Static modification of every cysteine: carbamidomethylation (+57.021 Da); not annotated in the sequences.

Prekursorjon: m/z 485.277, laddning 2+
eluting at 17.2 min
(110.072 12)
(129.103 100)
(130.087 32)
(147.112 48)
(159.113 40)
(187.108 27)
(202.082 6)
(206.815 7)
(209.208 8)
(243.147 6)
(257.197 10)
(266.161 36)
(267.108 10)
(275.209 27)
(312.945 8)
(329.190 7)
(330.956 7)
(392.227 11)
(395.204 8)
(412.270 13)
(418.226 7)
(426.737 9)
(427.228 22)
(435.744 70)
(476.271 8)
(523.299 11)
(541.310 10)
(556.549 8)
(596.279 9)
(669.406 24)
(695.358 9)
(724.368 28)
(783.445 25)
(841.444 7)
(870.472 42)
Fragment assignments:
immonium H: 110.072
y_1-H2O: 129.103
y_1-NH3: 130.087
y_1: 147.112
a_2: 159.113
b_2: 187.108
internal SN: 202.082
internal NK: 243.147
y_2-H2O: 257.197
internal HK: 266.161
internal EH: 267.108
y_2: 275.209
y_6++: 392.227
internal KEH: 395.204
y_3: 412.270
y_7-H2O++: 426.737
y_7-NH3++: 427.228
y_7++: 435.744
precursor-H2O++: 476.271
y_4-H2O: 523.299
y_4: 541.310
y_5: 669.406
b_6: 695.358
y_6: 783.445
y_7: 870.472
Proposed peptide: VSNKEHKK (prob. 0.99)
Mods: none
Elemental formula: C41H72N14O13
Explained intensity: 87%
Backbone bonds with an ion: 7 of 7
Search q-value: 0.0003
Observed mass: 968.539 Da

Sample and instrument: Organism: Homo sapiens. The sample: run type: fraction series; material: kidney cortex biopsy, pooled; fraction: gel slice 05. Digestion protease: trypsin. The instrument was Q Exactive HF.